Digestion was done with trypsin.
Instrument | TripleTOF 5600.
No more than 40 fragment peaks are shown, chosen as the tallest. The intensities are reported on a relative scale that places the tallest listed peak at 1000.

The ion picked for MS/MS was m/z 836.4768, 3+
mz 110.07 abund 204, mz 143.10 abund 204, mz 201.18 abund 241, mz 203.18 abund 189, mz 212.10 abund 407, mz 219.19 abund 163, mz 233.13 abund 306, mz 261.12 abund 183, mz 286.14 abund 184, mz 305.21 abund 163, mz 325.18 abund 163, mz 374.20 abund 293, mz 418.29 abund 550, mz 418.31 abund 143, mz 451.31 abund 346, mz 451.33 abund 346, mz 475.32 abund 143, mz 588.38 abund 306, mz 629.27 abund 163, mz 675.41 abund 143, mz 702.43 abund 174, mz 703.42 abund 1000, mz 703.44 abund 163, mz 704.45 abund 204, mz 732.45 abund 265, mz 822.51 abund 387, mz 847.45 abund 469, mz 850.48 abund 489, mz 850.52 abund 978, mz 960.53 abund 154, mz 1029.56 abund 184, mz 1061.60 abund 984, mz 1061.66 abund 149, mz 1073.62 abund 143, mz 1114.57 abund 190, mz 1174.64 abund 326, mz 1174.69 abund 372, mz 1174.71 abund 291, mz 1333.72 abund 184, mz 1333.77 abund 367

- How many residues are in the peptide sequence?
  The peptide has 17 residues.

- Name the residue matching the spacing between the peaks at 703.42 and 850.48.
  The interval measures 147.06 and matches phenylalanine (F), residue mass 147.07.

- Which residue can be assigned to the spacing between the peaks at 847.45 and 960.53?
  The difference is 113.08, which corresponds to leucine or isoleucine (L/I), residue mass 113.08.

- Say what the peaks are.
  110.07: immonium H; 212.10: int(PN); 233.13: int(PY-CO); 261.12: int(PY); 374.20: int(LPY); 418.29: b(1); 451.31: y(1); 475.32: b(2); 588.38: y(2); 675.41: y(3); 703.42: b(4); 847.45: y(5); 850.48: b(5); 960.53: y(6); 1061.60: b(7); 1073.62: y(7); 1174.69: b(8); 1333.72: y(9)

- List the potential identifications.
  (itraq8)-LGLDFPNLPYLIDGSHK(itraq8), probability 0.99

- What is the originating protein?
  Glutathione S-transferase Mu 3 (Gstm3, P19639), residues 53 to 69; the same sequence is also encoded elsewhere (other genes: 5).

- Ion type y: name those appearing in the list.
  y1, y2, y3, y5, y6, y7 and y9.